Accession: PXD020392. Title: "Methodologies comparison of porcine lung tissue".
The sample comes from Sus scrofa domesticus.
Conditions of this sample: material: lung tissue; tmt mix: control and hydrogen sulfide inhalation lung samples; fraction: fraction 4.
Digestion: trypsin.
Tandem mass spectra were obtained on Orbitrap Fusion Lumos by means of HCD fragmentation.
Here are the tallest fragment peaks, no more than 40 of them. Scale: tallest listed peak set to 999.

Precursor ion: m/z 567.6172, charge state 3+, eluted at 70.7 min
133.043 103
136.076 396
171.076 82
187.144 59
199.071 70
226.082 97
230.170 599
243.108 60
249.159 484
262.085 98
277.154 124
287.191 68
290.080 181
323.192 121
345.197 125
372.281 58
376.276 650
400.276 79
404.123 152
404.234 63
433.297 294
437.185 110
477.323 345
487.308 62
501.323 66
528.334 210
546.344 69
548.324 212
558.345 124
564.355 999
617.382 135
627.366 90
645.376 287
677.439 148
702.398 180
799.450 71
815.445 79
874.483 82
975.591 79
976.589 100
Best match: YIC(cam)ENQDTISTK(tmt) - very strong
Share of listed intensity explained: 61% | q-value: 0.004 | Observed mass: 1699.830 Da | Order taken from the database: Y1-I2, E4-T8
Ion assignments: y(1) 376.28, y(2) 477.32, y(3) 564.36, y(4) 677.44, b(2) 277.15, b(3) 437.19, y(3)-H2O 546.34, a(2) 249.16, internal-NQ 243.11, internal-C(cam)E-CO 262.09, internal-C(cam)E 290.08, internal-C(cam)EN 404.12, imm. C(cam) 133.04, imm. Y 136.08, tag ion 230.17